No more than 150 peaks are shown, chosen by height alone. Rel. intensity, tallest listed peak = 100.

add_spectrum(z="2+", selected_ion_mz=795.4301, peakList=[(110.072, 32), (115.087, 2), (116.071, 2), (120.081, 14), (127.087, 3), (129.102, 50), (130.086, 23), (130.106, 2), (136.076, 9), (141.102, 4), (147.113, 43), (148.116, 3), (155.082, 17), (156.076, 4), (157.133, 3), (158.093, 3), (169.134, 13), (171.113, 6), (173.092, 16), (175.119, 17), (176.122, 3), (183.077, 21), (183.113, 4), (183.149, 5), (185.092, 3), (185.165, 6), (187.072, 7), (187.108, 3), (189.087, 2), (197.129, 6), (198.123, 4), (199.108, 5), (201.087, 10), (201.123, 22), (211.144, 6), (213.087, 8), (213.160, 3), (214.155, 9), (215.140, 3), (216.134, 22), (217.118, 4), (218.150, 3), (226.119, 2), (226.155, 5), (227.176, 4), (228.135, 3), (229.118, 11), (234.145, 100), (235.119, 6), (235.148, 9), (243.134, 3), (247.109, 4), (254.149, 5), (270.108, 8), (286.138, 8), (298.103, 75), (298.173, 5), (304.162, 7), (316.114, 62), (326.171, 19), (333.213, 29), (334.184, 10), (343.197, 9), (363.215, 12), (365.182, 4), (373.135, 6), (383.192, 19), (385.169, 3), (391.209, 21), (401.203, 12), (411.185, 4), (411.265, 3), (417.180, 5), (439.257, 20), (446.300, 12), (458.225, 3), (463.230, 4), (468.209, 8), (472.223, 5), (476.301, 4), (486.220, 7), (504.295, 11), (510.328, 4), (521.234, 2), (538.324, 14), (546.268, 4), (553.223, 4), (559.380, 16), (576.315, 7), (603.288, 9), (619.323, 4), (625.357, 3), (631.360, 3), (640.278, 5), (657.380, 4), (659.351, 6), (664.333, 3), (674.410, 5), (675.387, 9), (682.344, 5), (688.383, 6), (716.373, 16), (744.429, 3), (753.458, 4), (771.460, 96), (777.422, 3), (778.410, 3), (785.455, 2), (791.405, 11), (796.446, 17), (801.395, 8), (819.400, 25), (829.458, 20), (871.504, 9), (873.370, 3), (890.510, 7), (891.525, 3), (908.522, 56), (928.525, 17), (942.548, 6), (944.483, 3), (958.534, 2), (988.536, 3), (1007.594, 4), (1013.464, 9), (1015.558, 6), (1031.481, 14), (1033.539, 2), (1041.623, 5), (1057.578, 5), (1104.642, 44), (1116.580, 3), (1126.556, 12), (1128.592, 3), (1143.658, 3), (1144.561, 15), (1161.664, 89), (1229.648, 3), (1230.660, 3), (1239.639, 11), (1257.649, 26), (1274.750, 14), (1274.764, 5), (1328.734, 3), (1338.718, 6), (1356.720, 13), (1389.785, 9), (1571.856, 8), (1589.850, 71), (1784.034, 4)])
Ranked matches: {"EADIGPVHPDILVSK": "99%"}
Theoretical neutral mass: 1588.8461 Da; Matched intensity: 77%; Cleavages seen: 13 of 14; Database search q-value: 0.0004
Annotated peaks: 147.113 y1, 234.145 y2, 333.213 y3, 446.300 y4, 559.380 y5, 674.410 y6, 771.460 y7, 908.522 y8, 1007.594 y9, 504.295 y9++, 1104.642 y10, 1161.664 y11, 1274.750 y12, 1389.785 y13, 201.087 b2, 316.114 b3, 486.220 b5, 682.344 b7, 819.400 b8, 1031.481 b10, 1144.561 b11, 1257.649 b12, 1356.720 b13, 129.102 y1-H2O, 130.086 y1-NH3, 216.134 y2-H2O, 217.118 y2-NH3, 657.380 y6-NH3, 753.458 y7-H2O, 890.510 y8-H2O, 1143.658 y11-H2O, 183.077 b2-H2O, 298.103 b3-H2O, 411.185 b4-H2O, 468.209 b5-H2O, 664.333 b7-H2O, 801.395 b8-H2O, 401.203 b8-H2O++, 1013.464 b10-H2O, 1126.556 b11-H2O, 1239.639 b12-H2O, 1338.718 b13-H2O, 173.092 a2, 458.225 a5, 791.405 a8, 1229.648 a12, 1589.850 prec, 127.087 internal GP-CO, 155.082 internal GP, 169.134 internal PV-CO, 171.113 internal IG, 185.092 internal PD-CO, 185.165 internal LV-CO, 187.072 internal AD, 187.108 internal VS, 197.129 internal PV, 201.123 internal DI-CO, 213.087 internal PD, 213.160 internal LV, 227.176 internal IL, 229.118 internal DI, 235.119 internal HP, 254.149 internal GPV, 286.138 internal DIG, 326.171 internal PDI, 383.192 internal DIGP, 391.209 internal GPVH, 439.257 internal PDIL, 463.230 internal HPDI, 538.324 internal PDILV, 546.268 internal PVHPD, 625.357 internal PDILVS, 659.351 internal PVHPDI, 110.072 immonium H, 130.106 y1-H2O isotope, 148.116 y1 isotope, 235.148 y2 isotope, 1230.660 a12 isotope

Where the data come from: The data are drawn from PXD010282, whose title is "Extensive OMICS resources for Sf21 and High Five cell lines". The study's record names Spodoptera frugiperda and Trichoplusia ni. Experimental condition: strain: Sf21; material: cells; extract: tryptic peptides, high pH reversed-phase prefractionated; method: MaxQuant Andromeda peak list, HCD FTMS. The proteins underwent trypsin digestion. Fragments with a clear isotope pattern were recalculated as singly charged ions.